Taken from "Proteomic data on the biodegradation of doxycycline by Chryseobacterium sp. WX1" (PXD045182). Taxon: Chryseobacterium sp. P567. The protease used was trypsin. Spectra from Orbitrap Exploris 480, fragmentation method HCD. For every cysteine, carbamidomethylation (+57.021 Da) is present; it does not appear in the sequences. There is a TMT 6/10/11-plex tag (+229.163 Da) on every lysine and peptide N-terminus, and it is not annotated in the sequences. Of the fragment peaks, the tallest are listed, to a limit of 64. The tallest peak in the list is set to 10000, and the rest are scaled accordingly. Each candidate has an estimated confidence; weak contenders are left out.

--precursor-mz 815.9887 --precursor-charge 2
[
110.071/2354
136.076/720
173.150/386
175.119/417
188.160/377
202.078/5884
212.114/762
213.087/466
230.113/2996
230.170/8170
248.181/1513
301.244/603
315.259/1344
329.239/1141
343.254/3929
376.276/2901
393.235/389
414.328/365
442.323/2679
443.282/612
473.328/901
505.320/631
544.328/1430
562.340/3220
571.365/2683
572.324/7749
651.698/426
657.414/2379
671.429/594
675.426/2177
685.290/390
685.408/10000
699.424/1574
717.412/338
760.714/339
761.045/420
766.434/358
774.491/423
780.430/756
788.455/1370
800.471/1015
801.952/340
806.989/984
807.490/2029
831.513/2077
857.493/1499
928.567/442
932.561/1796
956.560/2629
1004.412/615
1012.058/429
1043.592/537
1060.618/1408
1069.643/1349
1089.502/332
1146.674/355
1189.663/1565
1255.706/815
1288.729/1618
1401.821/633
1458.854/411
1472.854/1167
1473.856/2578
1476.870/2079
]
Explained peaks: 230.11 [int(QT)] | 230.17 [whole tag] | 315.26 [a_1] | 343.25 [b_1] | 376.28 [y_1] | 414.33 [a_2] | 442.32 [b_2] | 505.32 [y_2] | 544.33 [y_3-H2O] | 562.34 [y_3] | 571.37 [b_3] | 657.41 [y_4-H2O] | 671.43 [a_4] | 675.43 [y_4] | 699.42 [b_4] | 774.49 [y_5] | 800.47 [b_5] | 806.99 [precursor-H2O++] | 831.51 [y_6] | 857.49 [b_6] | 928.57 [a_7] | 932.56 [y_7] | 956.56 [b_7] | 1043.59 [y_8-NH3] | 1060.62 [y_8] | 1069.64 [b_8] | 1189.66 [y_9] | 1255.71 [b_10] | 1288.73 [y_10]
Suggested sequence: LVEQTGVIGEK
Assignment confidence: 99%
Formula: C67[13C]8H129N15[15N]2O22 | Calculated monoisotopic mass: 1629.9707 Da | Mass error: -4.8 ppm | Bonds covered: 10 of 10 | Protein: Elongation factor Ts (tsf, A0A1Z3W582) | Location: 126-136 | Precursor neutral mass: 1629.963 Da | Order not fixed by the main ion series: none